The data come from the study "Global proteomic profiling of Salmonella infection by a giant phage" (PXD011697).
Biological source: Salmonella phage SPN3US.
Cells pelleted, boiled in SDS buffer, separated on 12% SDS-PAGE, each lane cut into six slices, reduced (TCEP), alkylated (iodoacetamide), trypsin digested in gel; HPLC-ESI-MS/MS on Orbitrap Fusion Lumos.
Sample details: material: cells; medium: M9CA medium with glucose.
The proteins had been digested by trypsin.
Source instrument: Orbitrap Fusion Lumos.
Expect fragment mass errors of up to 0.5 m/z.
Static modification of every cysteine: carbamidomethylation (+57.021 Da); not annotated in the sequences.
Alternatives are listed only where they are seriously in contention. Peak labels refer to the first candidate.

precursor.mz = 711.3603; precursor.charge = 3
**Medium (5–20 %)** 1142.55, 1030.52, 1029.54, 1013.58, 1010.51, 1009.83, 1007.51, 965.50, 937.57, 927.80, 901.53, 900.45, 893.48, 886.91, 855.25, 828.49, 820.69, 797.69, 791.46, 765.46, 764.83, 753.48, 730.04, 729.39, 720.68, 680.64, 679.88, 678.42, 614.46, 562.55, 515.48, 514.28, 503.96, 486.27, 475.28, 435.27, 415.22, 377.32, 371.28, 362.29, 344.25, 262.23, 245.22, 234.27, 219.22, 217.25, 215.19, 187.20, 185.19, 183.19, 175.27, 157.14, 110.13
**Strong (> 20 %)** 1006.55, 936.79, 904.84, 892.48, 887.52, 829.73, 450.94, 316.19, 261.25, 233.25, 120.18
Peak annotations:
y1 175.27
y3 435.27
y5 678.42
y6 791.46
y7 892.48
y8 1029.54
y8^2+ 515.48
y9 1142.55
y11^2+ 679.88
y12^2+ 729.39
y13^2+ 764.83
y14^2+ 829.73
y15^2+ 886.91
y16^2+ 936.79
b2 261.25
b4 475.28
y1-H2O 157.14
y14-H2O^2+ 820.69
a2 233.25
imm. H 110.13
imm. F 120.18
y7 isotope 893.48
y8 isotope 1030.52
Best match: IFVDEAVSELHTIQDM[+15.9949]LR
Certainty: 99%
Mods: oxidation on M16 | Theoretical neutral mass: 2131.0620 Da | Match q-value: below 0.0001 | Observed mass: 2131.059 Da | Residues whose order the peaks leave open: I1-F2, S8-E9, Q14-D15, M16-L17